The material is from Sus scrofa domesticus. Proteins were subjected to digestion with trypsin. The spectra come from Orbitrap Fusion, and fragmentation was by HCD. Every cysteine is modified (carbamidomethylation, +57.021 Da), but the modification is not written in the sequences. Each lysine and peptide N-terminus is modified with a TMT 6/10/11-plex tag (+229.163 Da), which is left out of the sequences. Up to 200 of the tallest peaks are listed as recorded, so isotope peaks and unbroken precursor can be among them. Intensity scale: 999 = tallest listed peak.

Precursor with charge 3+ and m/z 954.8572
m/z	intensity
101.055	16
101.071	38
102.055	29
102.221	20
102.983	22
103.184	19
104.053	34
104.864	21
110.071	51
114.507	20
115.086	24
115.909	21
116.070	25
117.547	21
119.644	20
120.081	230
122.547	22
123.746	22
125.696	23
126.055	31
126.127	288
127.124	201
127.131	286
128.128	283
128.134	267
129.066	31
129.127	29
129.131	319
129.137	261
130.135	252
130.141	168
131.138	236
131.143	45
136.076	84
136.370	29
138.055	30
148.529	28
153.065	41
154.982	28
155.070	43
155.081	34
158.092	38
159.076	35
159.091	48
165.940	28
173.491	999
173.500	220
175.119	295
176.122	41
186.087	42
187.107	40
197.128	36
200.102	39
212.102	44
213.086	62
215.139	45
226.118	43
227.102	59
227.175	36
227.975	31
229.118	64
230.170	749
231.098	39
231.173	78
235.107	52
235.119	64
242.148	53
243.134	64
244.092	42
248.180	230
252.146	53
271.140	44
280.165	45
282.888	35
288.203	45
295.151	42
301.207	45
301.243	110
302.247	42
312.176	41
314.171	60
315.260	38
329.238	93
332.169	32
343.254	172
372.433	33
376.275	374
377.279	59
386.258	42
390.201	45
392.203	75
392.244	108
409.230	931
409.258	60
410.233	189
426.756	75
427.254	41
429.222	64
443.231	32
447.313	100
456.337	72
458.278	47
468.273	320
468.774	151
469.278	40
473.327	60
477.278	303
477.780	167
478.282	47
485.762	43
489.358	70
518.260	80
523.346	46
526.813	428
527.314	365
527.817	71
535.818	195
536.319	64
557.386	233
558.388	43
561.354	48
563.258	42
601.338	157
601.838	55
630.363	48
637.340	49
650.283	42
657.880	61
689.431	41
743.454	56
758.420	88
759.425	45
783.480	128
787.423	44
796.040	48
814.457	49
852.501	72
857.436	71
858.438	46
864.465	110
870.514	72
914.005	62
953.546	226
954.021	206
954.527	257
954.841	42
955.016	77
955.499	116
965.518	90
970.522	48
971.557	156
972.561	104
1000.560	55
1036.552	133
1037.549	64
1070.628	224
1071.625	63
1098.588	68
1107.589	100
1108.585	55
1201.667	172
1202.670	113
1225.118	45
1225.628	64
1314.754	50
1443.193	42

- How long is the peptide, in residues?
  Residues: 25.

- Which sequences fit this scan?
  LITPESTVMLLEAQAATGGIIDPHR
Conf.: 99%

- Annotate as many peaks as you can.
  imm. Q: 101.071
imm. E: 102.055
imm. M: 104.053
imm. H: 110.071
reporter: 126.127
reporter: 127.124
reporter: 127.131
reporter: 128.128
reporter: 128.134
reporter: 129.127
reporter: 129.131
reporter: 129.137
reporter: 130.135
reporter: 130.141
reporter: 131.138
reporter: 131.143
y1-NH3: 158.092
y1: 175.119
y1 M+1: 176.122
intact tag: 230.170
intact tag M+1: 231.173
int AQA: 271.140
y2-NH3: 295.151
y2: 312.176
int LEA: 314.171
a1: 315.260
b1: 343.254
y3-NH3: 392.203
y3: 409.230
y3 M+1: 410.233
int LLEA: 427.254
b2: 456.337
b3: 557.386
b3 M+1: 558.388
y5: 637.340
b5: 783.480
b6-H2O: 852.501
y8: 864.465
b6: 870.514
y9: 965.518
b7: 971.557
b7 M+1: 972.561
y10: 1036.552
y10 M+1: 1037.549
b8: 1070.628
b8 M+1: 1071.625
y11: 1107.589
y11 M+1: 1108.585
b9: 1201.667
b9 M+1: 1202.670
b10: 1314.754

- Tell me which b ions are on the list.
  b1, b2, b3, b5, b6, b7, b8, b9 and b10.